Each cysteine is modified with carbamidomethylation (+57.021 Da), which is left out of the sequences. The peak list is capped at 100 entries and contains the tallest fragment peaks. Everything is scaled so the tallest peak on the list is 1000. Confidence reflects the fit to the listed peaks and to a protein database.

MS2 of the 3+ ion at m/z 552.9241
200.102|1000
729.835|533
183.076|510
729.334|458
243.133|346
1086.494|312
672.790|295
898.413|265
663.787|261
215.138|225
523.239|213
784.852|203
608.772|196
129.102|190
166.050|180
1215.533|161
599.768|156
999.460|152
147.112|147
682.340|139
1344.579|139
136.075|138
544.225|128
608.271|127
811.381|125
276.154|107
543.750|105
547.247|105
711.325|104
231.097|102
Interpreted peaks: y1+ (147.112) | y2+ (276.154) | y5+ (682.340) | y6+ (811.381) | y7+ (898.413) | y8+ (999.460) | y9+ (1086.494) | y9++ (543.750) | y10+ (1215.533) | y10++ (608.271) | y11+ (1344.579) | y11++ (672.790) | y12++ (729.334) | b2+ (200.102) | y1-H2O+ (129.102) | y11-H2O++ (663.787) | y13-NH3++ (784.852) | b2-NH3+ (183.076) | parent-NH3+++ (547.247) | internal IE-CO (215.138) | internal IE (243.133) | immonium Y (136.075) | y12++ M+1 (729.835)
Leading candidate: AQIEESTSEYDKEK [0.99]
Modifications: none | Molecular formula: C69H109N17O30 | Precursor mass error: -1.3 ppm | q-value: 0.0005 | Residues the ladder does not order: A1-Q2, Y10-K12

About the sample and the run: Metaproteomic analysis of biological traces recovered from historical garments to identify proteins from humans, microbes and other organisms. Thirteen textile samples were analysed. Proteins briefly run into SDS-PAGE, excised as a single band, trypsin-digested; peptides analysed by LC-MS/MS on an Orbitrap Astral. Proteolysis was carried out with trypsin. The instrument was Orbitrap Astral.